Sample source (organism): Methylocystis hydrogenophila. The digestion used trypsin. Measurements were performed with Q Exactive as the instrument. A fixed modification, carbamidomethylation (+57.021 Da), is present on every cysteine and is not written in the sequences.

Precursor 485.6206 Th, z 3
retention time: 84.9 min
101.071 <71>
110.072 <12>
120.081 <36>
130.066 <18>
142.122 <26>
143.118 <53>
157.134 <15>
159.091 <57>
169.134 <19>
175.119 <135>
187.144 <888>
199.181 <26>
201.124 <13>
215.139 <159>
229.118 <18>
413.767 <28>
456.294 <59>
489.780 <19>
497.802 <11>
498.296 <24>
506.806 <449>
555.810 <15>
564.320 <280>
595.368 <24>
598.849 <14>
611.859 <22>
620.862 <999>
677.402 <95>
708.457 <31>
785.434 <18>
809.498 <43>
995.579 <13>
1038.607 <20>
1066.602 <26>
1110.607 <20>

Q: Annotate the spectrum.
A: 175.119: y1+, 456.294: y4+, 413.767: y7++, 506.806: y8++, 564.320: y9++, 620.862: y10++, 677.402: y11++, 215.139: b2+, 595.368: y5-NH3+, 708.457: y6-NH3+, 809.498: y7-NH3+, 995.579: y8-NH3+, 497.802: y8-H2O++, 498.296: y8-NH3++, 1110.607: y9-NH3+, 555.810: y9-NH3++, 611.859: y10-H2O++, 187.144: a2+, 201.124: internal LD-CO, 229.118: internal LD, 159.091: imm(W)

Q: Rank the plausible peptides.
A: TLLDWTIRPAIR, probability 99%

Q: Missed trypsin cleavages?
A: Count: 0.

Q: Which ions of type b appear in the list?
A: b2.

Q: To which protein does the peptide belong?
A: Efflux RND transporter permease subunit (F7D13_03795, A0ABX6EER7, Methylocystis rosea), residues 156 to 167 (not unique: other genes encoding it, 1).